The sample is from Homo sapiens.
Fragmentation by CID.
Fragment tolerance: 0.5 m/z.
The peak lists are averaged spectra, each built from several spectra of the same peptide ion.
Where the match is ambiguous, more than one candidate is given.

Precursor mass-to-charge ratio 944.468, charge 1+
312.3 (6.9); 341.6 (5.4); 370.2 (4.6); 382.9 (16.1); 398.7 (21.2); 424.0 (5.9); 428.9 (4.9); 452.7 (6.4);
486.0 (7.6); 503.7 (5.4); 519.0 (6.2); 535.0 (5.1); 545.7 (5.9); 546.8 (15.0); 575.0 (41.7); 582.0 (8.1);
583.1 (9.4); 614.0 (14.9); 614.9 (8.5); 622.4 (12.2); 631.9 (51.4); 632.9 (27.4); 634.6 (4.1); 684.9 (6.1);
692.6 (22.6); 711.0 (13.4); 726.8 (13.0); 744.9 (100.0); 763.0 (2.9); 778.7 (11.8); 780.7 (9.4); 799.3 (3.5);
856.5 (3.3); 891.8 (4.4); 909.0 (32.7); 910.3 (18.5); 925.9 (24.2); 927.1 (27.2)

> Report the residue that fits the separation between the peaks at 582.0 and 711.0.
The spacing comes out at 129.0. That corresponds to glutamate (E), residue mass 129.0.

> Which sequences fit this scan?
AQLGPDESK - 99%

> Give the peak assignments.
- 575.0: y5
- 582.0: b6
- 614.0: y6-H2O
- 631.9: y6
- 632.9: y6 isotope
- 711.0: b7
- 744.9: y7
- 927.1: precursor-NH3

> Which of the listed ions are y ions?
y5, y6 and y7.

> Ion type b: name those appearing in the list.
b6 and b7.

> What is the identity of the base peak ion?
The peak at m/z 744.9 comes from y7, that is, the last 7 residues (LGPDESK), charge 1+.

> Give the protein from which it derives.
Histidine--tRNA ligase, cytoplasmic (HARS1, P12081), residues 43 to 51.